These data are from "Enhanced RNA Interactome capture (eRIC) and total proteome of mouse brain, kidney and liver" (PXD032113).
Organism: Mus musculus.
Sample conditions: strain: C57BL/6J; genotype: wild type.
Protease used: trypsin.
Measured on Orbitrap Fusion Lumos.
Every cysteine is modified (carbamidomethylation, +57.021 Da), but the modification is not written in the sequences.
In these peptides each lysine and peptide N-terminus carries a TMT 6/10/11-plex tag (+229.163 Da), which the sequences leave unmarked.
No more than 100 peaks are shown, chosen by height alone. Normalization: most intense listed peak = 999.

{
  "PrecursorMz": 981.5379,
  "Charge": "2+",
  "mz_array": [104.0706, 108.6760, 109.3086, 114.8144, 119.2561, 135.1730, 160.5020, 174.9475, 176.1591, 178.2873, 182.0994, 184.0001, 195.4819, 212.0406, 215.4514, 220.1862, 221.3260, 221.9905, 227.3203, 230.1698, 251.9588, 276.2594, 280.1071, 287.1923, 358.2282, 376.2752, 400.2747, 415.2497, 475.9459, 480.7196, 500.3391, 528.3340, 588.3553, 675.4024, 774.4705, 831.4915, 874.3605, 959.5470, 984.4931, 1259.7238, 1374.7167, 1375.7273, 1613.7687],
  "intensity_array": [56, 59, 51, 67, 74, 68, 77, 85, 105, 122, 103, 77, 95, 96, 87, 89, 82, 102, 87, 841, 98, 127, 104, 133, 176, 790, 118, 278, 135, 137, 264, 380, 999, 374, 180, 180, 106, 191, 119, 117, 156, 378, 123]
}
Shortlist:
* GAGLFVGQAGTADPDK - very high, 99%
Mods: only the fixed ones; Formula: C81[13C]8H142N20[15N]2O27; Calculated monoisotopic mass: 1961.0624 Da; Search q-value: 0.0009; Source protein: Collagen alpha-1(XVIII) chain (Col18a1, P39061); Protein's organism: Mus musculus
Peak annotations:
y1: 376.2752
y3: 588.3553
b1: 287.1923
b2: 358.2282
b3: 415.2497
b4: 528.3340
b5: 675.4024
b6: 774.4705
b7: 831.4915
b8: 959.5470
b13: 1374.7167
a4: 500.3391
tag ion: 230.1698